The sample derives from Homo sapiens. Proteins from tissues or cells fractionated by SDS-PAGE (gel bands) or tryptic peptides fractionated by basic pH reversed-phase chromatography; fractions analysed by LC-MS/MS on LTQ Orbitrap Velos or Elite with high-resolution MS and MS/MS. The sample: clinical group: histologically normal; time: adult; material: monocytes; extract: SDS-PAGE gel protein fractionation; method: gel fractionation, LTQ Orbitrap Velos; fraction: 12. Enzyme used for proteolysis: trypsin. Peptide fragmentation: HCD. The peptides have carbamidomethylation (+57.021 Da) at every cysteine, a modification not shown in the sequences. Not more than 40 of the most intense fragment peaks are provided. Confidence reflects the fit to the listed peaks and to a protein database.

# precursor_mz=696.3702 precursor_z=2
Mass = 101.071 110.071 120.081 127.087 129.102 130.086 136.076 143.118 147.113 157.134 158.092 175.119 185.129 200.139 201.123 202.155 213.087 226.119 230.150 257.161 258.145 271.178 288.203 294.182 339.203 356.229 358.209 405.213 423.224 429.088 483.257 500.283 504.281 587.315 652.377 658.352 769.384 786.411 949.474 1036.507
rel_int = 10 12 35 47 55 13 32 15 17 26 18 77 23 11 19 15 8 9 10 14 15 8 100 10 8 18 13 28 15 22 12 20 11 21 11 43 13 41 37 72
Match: (carb)-IAKSYQASPDLR (good, 95%)
Share of listed intensity explained: 61% | Species: Homo sapiens | Observed mass: 1390.726 Da
Peak assignments:
y1	175.119
y2	288.203
y4	500.283
y5	587.315
y6	658.352
y7	786.411
y8	949.474
y9	1036.507
b3	356.229
y1-NH3	158.092
y2-NH3	271.178
y4-NH3	483.257
y7-NH3	769.384
b3-NH3	339.203
a1	129.102
a2	200.139
internal PD	213.087
imm. Q	101.071
imm. Y	136.076